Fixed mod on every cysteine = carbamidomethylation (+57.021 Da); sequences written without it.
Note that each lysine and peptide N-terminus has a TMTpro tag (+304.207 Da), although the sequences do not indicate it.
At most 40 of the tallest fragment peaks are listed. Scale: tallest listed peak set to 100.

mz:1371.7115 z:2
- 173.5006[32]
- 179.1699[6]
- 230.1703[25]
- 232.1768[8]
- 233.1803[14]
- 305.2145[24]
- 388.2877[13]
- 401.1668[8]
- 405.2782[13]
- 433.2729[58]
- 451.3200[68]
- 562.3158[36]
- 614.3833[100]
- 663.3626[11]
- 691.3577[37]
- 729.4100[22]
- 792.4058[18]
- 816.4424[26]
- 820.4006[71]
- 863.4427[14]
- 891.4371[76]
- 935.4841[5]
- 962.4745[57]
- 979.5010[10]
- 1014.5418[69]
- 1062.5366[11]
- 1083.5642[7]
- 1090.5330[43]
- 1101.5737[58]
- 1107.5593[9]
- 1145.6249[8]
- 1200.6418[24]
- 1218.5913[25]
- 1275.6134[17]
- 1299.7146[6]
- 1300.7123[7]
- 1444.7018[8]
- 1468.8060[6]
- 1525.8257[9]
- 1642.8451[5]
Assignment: QEEEAAQQGPAVVSPTSDYK
Certainty: 99%
Calculated monoisotopic mass: 2741.4005 Da
Error: +2.9 ppm
Explained intensity: 85%
Cleavages seen: 17 of 19
Protein: Sperm-associated antigen 7 (Spag7, A6HG90)
Observed mass: 2741.408 Da
Labelled peaks: intact tag (305.2145) | EEAA internal (401.1668) | a1 (405.2782) | b1 (433.2729) | y1 (451.3200) | b2 (562.3158) | y2 (614.3833) | a3 (663.3626) | b3 (691.3577) | y3 (729.4100) | a4 (792.4058) | y4 (816.4424) | b4 (820.4006) | a5 (863.4427) | b5 (891.4371) | b6 (962.4745) | y6 (1014.5418) | a7 (1062.5366) | y7-H2O (1083.5642) | b7 (1090.5330) | y7 (1101.5737) | y8 (1200.6418) | b8 (1218.5913) | b9 (1275.6134) | y9 (1299.7146) | y9 isotope (1300.7123)

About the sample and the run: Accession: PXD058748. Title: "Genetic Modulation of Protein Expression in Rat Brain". Organism(s): Rattus norvegicus. Proteolysis: trypsin. Spectra from Orbitrap Fusion, fragmentation method HCD.